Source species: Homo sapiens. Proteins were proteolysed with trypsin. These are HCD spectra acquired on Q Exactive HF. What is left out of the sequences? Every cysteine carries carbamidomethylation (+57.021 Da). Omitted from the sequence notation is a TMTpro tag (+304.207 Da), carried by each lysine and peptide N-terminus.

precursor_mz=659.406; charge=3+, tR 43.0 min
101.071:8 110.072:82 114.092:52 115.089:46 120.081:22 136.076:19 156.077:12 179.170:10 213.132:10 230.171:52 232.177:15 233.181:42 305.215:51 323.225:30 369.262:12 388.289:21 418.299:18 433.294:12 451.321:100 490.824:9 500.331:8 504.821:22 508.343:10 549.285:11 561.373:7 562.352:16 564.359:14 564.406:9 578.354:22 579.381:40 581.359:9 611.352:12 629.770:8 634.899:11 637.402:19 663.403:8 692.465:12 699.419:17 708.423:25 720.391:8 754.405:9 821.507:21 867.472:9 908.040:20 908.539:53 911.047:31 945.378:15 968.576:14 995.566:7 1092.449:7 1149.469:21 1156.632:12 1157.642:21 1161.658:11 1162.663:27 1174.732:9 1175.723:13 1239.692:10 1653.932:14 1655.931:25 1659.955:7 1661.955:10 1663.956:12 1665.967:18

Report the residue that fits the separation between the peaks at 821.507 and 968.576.
Measured gap 147.069 versus residue mass 147.068: a match to phenylalanine (F).

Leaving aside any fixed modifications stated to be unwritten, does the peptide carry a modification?
Yes, namely methylation on E3.

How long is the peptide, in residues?
It contains 8 residues.

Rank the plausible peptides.
KQE(+14.02)FLEQK (confidence 0.90)

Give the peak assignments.
  101.071 immonium Q
  120.081 immonium F
  305.215 whole tag
  369.262 b(1)++
  433.294 b(2)++
  451.321 y(1)
  504.821 b(3)++
  561.373 y(2)-H2O
  562.352 y(2)-NH3
  578.354 b(4)++
  579.381 y(2)
  634.899 b(5)++
  699.419 b(6)++
  708.423 y(3)
  821.507 y(4)
  968.576 y(5)
  1239.692 y(7)

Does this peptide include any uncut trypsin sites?
The missed-cleavage count is 1, with no cut after K1.

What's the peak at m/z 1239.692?
The signal at m/z 1239.692 corresponds to y(7), namely the last 7 residues (QEFLEQK), charge 1+.